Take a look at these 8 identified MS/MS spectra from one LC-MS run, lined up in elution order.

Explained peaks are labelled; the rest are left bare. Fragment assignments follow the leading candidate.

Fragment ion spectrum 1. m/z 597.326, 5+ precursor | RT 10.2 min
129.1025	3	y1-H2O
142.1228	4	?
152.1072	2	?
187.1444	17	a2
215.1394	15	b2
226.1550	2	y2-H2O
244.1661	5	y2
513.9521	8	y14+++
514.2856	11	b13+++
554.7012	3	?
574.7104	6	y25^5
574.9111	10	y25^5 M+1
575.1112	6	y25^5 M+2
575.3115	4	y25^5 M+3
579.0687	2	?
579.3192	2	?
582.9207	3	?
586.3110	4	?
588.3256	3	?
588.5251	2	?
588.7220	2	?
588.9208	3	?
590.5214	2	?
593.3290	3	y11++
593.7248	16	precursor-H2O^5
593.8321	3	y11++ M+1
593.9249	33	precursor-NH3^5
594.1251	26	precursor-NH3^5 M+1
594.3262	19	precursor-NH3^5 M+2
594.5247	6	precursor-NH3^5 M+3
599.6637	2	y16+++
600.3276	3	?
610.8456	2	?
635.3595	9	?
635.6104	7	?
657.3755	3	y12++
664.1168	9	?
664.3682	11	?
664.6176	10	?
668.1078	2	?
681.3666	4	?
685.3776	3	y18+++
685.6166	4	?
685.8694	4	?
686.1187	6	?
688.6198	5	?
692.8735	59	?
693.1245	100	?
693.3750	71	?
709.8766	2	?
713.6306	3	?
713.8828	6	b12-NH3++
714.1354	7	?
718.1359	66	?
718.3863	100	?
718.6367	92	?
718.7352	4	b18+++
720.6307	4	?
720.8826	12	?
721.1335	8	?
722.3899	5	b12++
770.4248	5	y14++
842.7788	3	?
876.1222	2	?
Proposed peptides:
1) LTDDVKKEKEKEPEKLDKLENSAAPK - fairly high, 90%
PTMs: none | Intensity explained: 26% | Protein's organism: Homo sapiens | Measured neutral mass: 2981.594 Da

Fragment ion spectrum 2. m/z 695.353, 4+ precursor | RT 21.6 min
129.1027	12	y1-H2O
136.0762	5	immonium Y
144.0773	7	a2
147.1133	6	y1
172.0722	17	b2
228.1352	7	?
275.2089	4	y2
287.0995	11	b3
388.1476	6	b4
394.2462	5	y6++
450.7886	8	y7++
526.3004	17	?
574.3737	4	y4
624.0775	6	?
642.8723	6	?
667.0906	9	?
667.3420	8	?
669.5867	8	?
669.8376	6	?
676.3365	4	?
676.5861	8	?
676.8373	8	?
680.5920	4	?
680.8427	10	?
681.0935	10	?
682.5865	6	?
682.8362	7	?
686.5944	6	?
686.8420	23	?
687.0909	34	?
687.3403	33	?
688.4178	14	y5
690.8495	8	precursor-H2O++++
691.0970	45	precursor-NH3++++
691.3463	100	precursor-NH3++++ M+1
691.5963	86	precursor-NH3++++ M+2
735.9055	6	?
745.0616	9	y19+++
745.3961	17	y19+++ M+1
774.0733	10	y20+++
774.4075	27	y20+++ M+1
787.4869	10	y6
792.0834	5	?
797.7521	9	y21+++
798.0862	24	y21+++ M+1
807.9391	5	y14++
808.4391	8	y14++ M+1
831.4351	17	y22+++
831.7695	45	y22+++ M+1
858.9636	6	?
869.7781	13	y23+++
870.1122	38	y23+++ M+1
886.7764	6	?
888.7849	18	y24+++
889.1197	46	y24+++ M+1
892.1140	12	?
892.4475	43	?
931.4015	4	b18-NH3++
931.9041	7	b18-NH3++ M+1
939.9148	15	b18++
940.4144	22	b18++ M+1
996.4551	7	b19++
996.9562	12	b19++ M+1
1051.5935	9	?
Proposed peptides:
1) NGDTASPKEYTAGREADDIVNWLKK - high, 99%
PTMs: none | Intensity explained: 70% | Protein's organism: Homo sapiens | Measured neutral mass: 2777.383 Da

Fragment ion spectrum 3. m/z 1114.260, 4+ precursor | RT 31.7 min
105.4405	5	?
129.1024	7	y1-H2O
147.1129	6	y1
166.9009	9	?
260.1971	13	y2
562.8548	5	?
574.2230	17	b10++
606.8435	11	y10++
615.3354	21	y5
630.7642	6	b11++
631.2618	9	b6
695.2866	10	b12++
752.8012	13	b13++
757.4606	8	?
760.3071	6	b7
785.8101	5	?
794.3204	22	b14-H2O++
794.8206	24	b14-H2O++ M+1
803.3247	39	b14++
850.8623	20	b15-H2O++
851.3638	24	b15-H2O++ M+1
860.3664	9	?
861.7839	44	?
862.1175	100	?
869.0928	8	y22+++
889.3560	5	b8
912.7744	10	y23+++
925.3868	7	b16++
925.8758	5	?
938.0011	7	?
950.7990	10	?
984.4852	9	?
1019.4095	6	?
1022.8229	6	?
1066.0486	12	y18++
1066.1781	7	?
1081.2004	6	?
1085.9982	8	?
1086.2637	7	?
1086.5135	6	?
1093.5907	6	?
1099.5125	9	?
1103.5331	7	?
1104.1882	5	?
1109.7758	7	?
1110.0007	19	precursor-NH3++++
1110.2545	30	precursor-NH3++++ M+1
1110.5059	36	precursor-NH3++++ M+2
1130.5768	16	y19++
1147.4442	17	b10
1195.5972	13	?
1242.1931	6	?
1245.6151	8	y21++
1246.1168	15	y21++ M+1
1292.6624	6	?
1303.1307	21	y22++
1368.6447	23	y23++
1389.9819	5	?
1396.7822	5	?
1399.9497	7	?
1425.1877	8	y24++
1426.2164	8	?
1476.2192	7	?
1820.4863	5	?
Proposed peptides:
1) DSGKDQEEEEIEDTLMDTEEQEEFKAADVEQLKPEEIK - fairly high, 90%
PTMs: none | Intensity explained: 58% | Protein's organism: Homo sapiens | Measured neutral mass: 4453.011 Da

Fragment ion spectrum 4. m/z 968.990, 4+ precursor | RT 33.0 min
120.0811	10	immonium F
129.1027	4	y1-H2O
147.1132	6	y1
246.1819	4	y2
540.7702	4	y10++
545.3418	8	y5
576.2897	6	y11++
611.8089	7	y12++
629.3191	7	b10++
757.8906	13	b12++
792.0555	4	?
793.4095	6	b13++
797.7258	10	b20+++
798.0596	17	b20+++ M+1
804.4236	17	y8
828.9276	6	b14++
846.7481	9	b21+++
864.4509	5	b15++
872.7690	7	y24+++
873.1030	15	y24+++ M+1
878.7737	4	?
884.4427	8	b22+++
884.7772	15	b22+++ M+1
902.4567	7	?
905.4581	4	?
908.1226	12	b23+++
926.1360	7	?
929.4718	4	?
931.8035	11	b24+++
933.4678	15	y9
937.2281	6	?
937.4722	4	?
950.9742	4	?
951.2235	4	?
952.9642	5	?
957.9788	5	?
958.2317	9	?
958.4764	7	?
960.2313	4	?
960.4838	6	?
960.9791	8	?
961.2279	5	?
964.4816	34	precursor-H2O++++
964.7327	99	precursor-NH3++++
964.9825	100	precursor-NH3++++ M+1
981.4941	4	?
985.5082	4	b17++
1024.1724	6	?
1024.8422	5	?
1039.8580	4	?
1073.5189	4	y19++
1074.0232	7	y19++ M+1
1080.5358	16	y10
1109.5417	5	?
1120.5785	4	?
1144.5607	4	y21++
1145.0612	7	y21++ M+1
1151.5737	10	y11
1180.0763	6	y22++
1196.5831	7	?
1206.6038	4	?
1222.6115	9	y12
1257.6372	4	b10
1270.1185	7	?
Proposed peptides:
1) EQEELKKKEDEKAAAEIYEEFLAAFEGSDGNKVK - fairly high, 90%
PTMs: none | Intensity explained: 79% | Protein's organism: Homo sapiens | Measured neutral mass: 3871.931 Da

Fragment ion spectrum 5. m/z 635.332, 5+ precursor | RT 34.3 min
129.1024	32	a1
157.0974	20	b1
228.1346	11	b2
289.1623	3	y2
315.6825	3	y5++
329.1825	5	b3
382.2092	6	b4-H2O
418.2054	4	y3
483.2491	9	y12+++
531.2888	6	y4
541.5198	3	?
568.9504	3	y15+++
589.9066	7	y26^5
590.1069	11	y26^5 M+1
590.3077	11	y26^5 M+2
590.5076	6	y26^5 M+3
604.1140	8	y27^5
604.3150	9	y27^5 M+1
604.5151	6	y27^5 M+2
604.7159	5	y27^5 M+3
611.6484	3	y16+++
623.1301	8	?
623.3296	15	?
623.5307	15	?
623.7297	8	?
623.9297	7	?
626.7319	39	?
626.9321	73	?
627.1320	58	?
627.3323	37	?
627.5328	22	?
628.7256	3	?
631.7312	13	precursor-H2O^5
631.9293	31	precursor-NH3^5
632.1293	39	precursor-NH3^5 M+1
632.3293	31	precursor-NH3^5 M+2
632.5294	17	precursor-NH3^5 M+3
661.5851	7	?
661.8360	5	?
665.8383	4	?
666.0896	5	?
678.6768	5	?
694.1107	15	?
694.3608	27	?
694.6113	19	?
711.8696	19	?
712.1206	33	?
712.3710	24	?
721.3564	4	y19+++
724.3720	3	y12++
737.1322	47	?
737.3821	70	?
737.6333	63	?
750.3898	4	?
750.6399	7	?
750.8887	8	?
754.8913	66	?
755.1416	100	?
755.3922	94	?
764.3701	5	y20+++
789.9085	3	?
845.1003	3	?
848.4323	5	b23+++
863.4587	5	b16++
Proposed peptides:
1) [+43.0058]-LATALQKLEEAEKAADESERGMKVIENR - fairly high, 90%
PTMs: carbamylation on the N-terminus | Intensity explained: 26% | Measured neutral mass: 3171.624 Da

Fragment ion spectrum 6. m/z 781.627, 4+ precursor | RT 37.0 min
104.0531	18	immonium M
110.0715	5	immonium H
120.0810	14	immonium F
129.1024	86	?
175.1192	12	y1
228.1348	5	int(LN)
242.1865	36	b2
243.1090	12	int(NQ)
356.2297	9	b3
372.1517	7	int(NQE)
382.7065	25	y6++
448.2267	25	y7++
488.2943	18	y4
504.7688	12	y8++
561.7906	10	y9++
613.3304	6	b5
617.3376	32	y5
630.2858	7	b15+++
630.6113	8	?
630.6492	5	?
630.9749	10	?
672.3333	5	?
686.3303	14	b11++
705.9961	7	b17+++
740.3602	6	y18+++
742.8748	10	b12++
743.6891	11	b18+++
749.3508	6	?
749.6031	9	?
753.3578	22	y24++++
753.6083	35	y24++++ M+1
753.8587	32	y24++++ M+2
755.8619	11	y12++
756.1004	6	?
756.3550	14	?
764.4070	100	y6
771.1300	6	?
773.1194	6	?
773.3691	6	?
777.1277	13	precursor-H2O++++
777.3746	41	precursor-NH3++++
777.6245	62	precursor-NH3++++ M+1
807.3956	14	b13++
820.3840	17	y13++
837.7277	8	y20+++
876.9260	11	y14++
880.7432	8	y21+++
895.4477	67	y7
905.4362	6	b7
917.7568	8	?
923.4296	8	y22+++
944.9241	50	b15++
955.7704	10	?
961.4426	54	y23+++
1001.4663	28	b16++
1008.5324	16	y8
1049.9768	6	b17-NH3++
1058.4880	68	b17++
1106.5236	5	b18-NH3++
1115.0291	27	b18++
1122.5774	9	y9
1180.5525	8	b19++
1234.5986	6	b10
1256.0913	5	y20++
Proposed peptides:
1) LKNQEYETLDHLEC[+57.0215]DLNLMFENAKR - high, 99%
PTMs: carbamidomethylation on C14 | Intensity explained: 85% | Protein's organism: Homo sapiens | Measured neutral mass: 3122.479 Da

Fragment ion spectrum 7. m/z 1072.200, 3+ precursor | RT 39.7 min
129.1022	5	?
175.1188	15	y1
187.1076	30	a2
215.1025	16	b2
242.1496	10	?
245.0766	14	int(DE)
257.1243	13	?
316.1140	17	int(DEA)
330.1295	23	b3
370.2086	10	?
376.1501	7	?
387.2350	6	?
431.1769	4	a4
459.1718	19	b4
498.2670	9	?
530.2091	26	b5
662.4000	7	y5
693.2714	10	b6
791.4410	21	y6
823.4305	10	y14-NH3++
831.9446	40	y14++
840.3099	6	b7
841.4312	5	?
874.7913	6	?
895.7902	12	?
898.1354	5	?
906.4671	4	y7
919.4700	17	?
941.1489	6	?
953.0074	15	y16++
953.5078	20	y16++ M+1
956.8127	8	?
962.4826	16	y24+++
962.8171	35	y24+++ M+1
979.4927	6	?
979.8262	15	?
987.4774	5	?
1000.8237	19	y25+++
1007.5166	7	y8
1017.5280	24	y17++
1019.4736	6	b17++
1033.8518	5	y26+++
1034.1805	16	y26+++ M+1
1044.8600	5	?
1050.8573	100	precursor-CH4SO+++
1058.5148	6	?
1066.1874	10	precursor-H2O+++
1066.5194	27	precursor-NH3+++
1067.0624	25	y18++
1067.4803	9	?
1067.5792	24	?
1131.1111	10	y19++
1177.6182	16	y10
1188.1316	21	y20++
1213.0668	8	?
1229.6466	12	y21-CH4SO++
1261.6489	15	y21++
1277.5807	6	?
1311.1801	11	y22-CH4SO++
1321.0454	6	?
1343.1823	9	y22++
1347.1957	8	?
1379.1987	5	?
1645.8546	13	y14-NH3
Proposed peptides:
1) DVDEAYM[+15.9949]NKVELESRLEGLTDEINFLR - high, 99%
PTMs: oxidation on M7 | Intensity explained: 76% | Protein's organism: Homo sapiens | Measured neutral mass: 3213.578 Da

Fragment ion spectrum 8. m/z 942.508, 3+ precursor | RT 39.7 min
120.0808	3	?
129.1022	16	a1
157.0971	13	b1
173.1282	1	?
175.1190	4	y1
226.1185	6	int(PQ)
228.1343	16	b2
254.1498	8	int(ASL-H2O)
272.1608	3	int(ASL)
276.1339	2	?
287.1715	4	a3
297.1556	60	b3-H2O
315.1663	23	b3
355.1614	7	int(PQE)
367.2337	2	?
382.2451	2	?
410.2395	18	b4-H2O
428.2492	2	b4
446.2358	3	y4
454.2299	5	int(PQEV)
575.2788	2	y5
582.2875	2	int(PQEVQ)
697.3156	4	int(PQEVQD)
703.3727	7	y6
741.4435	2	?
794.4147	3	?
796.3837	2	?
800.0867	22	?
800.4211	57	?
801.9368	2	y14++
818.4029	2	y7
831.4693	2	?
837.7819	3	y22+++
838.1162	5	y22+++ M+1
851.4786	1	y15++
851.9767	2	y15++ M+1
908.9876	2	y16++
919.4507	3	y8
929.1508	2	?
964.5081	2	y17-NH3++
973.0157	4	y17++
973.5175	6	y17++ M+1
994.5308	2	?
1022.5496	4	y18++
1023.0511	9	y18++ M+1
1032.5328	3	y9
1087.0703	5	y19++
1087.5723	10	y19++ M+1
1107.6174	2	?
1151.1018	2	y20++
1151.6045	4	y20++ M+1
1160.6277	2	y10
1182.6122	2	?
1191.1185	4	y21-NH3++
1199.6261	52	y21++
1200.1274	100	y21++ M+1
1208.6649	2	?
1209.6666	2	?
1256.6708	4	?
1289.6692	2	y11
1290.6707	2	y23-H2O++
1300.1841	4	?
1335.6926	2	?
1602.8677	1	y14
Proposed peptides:
1) [+43.0058]-IASLPQEVQDVSLLEKITDKEAAER - high, 99%
PTMs: carbamylation on the N-terminus | Intensity explained: 79% | Protein's organism: Homo sapiens | Measured neutral mass: 2824.502 Da

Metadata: Organism of origin: Homo sapiens. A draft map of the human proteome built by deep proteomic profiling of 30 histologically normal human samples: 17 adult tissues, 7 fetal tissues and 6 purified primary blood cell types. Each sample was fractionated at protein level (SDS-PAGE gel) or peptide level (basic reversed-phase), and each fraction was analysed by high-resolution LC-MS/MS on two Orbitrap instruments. Conditions of this sample: clinical group: histologically normal; time: fetal; material: ovary; extract: basic reversed-phase peptide fractionation; method: basic reversed-phase fractionation, LTQ Orbitrap Velos; fraction: 23. Digest: trypsin. Fragmentation used: HCD.